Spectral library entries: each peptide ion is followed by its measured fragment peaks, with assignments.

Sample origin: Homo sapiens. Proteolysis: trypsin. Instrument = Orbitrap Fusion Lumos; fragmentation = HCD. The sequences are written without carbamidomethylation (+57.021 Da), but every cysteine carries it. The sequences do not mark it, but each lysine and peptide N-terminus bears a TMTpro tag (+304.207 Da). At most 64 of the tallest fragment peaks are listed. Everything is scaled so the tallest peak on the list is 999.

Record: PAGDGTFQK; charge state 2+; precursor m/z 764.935
178.408	487	?
179.169	32	?
230.170	310	?
232.177	60	?
233.180	108	?
305.214	295	cleaved tag
374.272	38	a1
388.288	83	?
445.310	98	a2
451.320	390	y1
473.305	265	b2
530.326	108	b3
548.336	31	?
562.353	56	y2-17
579.379	245	y2
612.831	33	?
645.353	635	b4
702.374	91	b5
723.380	31	?
724.380	44	?
726.448	267	y3
755.930	142	p-18(2+)
759.397	29	?
775.427	53	a6
785.412	39	b6-18
803.422	234	b6
827.495	82	y4
866.506	31	y5-18
884.517	726	y5
922.496	73	a7
932.480	54	b7-18
950.491	209	b7
967.518	38	?
999.544	113	y6
1050.554	50	a8
1056.565	338	y7
1064.517	36	?
1078.549	323	b8
1096.560	106	?
1127.601	108	y8
1135.553	30	?
1144.583	30	?
1206.648	28	?
1208.590	32	?
1218.625	33	?
1224.655	302	?
1278.672	35	?
1281.681	41	?
1295.698	28	?
1296.690	107	?
1299.699	246	?
1338.708	34	?
1349.717	92	?
1350.709	135	?
1353.717	70	?
1354.722	87	?
1355.727	108	?
1356.725	129	?
1366.734	324	?
1367.728	859	?
1368.725	999	?
1371.735	630	?
1372.739	670	?
1373.743	881	?
Reliability: very high

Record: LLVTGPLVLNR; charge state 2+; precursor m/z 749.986
110.071	60	?
120.081	120	?
175.118	207	y1
178.405	626	?
178.412	461	?
230.170	144	?
233.180	50	?
272.135	57	y2-17
305.214	147	cleaved tag
323.225	68	?
385.218	50	y3-17
385.758	89	?
390.303	180	a1
402.245	57	y3
404.282	43	?
418.298	511	b1
440.284	57	internal LVLN
443.290	121	?
451.320	119	?
531.383	318	b2
536.819	55	?
550.388	43	?
550.837	40	?
593.359	53	?
602.456	44	a3
608.350	83	?
630.451	241	b3
636.362	83	?
636.862	212	?
666.895	74	?
679.406	241	?
693.404	199	?
700.406	43	?
711.451	78	y6
727.974	37	?
731.499	139	b4
741.473	62	p-17(2+)
768.473	151	y7
788.520	199	b5
852.494	39	y8-17
869.520	343	y8
968.588	309	y9
998.657	164	b7
1081.672	570	y10
1097.724	96	b8
1194.756	163	?
1225.659	45	?
1266.792	71	?
1269.802	129	?
1320.800	63	?
1321.802	88	?
1324.832	43	?
1325.823	50	?
1326.820	107	?
1336.830	384	?
1337.828	788	?
1338.829	874	?
1341.839	570	?
1342.842	641	?
1343.846	999	?
1365.822	40	?
1368.832	50	?
1370.837	40	?
1371.838	49	?
Reliability: very high

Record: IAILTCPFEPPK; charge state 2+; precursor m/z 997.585
178.404	43	?
178.410	174	?
217.133	21	internal PF-28
230.170	52	?
232.177	13	?
233.180	19	?
245.128	20	internal PF
305.214	75	cleaved tag
374.171	41	internal PFE
388.288	15	?
390.304	93	a1
405.159	15	internal CPF
416.263	13	?
418.299	260	b1
451.320	222	y1
461.340	14	a2
471.224	16	internal PFEP
484.290	13	?
485.289	18	?
488.300	13	?
489.336	283	b2
490.308	13	?
534.201	19	internal CPFE
548.373	163	y2
574.425	43	a3
602.420	311	b3
627.416	25	y3-18
644.423	25	?
645.426	999	y3
687.509	13	a4
715.504	218	b4
756.458	63	y4-18
774.468	45	y4
798.541	50	b5-18
816.552	125	b5
833.579	16	?
867.562	17	?
868.565	19	?
885.572	18	?
948.587	55	a6
958.571	66	b6-18
976.582	111	b6
989.082	18	p-17(2+)
1000.577	14	y6-18
1001.582	16	y6-18 isotope
1018.589	137	y6
1161.605	13	?
1178.619	33	y7
1179.622	39	y7 isotope
1193.711	22	?
1220.703	27	b8
1221.707	42	?
1279.667	23	y8
1280.670	35	y8 isotope
1321.752	16	a9
1322.753	28	?
1349.745	86	b9
1350.748	165	?
1393.754	31	?
1506.839	12	?
1577.873	19	?
1834.030	38	?
1838.040	28	?
1840.045	43	?
Reliability: very high

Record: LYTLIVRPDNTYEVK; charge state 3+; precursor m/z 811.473
136.076	21	imm Y
178.409	999	?
199.790	26	?
212.463	19	?
222.114	17	?
230.170	83	?
231.132	19	?
233.180	42	?
246.830	18	?
304.230	17	?
305.214	89	cleaved tag
316.149	59	?
327.653	20	?
389.294	20	?
390.304	25	a1
402.198	20	?
418.299	82	b1
451.320	167	y1
498.255	56	?
506.319	18	?
534.284	25	?
538.352	26	?
544.246	22	?
550.255	17	?
550.388	66	y2
561.896	18	?
580.362	21	?
581.361	24	b2
611.338	27	?
632.565	19	?
682.409	32	b3
688.417	90	b9(2+)
688.919	109	b9(2+) isotope
706.176	24	?
746.436	23	?
795.493	65	b4
802.960	41	?
895.481	48	?
907.415	18	?
908.575	33	b5
929.718	32	?
942.013	82	b13(2+)
973.837	18	?
992.052	28	?
994.546	36	?
1007.647	28	b6
1008.564	88	?
1057.583	69	y6
1081.766	27	?
1101.117	25	?
1102.623	52	?
1128.129	67	?
1135.646	24	?
1136.141	89	?
1136.639	213	?
1151.638	29	?
1153.643	33	?
1215.690	28	?
1220.711	21	?
1269.665	44	y8
1449.791	20	?
1467.801	32	?
1822.271	70	?
1869.230	24	?
Reliability: very high